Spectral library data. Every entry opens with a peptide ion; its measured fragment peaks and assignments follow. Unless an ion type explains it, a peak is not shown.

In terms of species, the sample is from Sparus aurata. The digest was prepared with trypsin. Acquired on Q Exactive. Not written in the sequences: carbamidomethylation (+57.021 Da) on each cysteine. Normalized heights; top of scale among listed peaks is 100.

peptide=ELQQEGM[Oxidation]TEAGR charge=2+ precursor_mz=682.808
<pre>
101.071 = 97% <Q immonium>
102.055 = 19% <a1>
129.066 = 31% <int AG>
175.119 = 21% <y1>
214.155 = 10% <int LQ-CO>
215.139 = 75% <a2>
225.123 = 65% <b2-H2O>
232.141 = 39% <y2>
240.098 = 48% <int QE-H2O>
242.150 = 27% <int LQ>
243.134 = 13% <b2>
257.124 = 22% <int QQ>
258.109 = 16% <int QE>
303.178 = 67% <y3>
353.182 = 82% <b3-H2O>
370.208 = 14% <int LQQ>
371.193 = 13% <b3>
432.220 = 36% <y4>
481.240 = 18% <b4-H2O>
488.712 = 13% <y9-H2O^2>
515.257 = 10% <y5-H2O>
533.268 = 73% <y5>
552.740 = 60% <y10-H2O^2>
610.283 = 16% <b5-H2O>
616.305 = 9% <y6-CH4SO>
673.328 = 99% <y7-CH4SO>
680.304 = 13% <y6>
737.324 = 100% <y7>
802.369 = 72% <y8-CH4SO>
848.357 = 9% <y8-H2O>
866.367 = 66% <y8>
930.427 = 47% <y9-CH4SO>
977.403 = 17% <y9-NH3>
994.426 = 50% <y9>
1058.480 = 8% <y10-CH4SO>
</pre>
Match confidence: 99%

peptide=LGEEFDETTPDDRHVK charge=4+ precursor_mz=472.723
<pre>
130.086 = 73% <y1-NH3>
143.118 = 17% <a2>
147.113 = 50% <y1>
159.076 = 35% <int GE-CO>
171.113 = 55% <b2>
175.108 = 25% <int TT-CO>
185.092 = 22% <int PD-CO>
187.071 = 74% <int GE>
203.102 = 17% <int TT>
213.087 = 31% <int PD>
217.082 = 21% <int DE-CO>
228.171 = 9% <y2-H2O>
237.134 = 11% <int HV>
241.082 = 17% <int EE-H2O>
245.076 = 31% <int DE>
246.181 = 29% <y2>
259.092 = 26% <int EE>
263.102 = 18% <int FD>
300.155 = 27% <b3>
314.134 = 9% <int TPD>
316.114 = 42% <int GEE>
318.682 = 11% <y5-H2O^2>
327.688 = 13% <y5^2>
328.113 = 12% <int PDD>
409.194 = 9% <int DRH>
411.187 = 10% <b4-H2O>
424.722 = 13% <y7-H2O^2>
429.197 = 41% <b4>
433.727 = 100% <y7^2>
475.246 = 10% <y8-H2O^2>
484.218 = 10% <int PDDR>
484.251 = 27% <y8^2>
508.260 = 9% <int DRHV>
534.775 = 13% <y9^2>
539.341 = 39% <y4>
590.289 = 23% <y10-H2O^2>
599.298 = 10% <y10^2>
621.272 = 22% <int PDDRH>
654.368 = 49% <y5>
720.342 = 22% <int PDDRHV>
769.395 = 28% <y6>
848.437 = 11% <y7-H2O>
866.447 = 79% <y7>
</pre>
Match confidence: 99%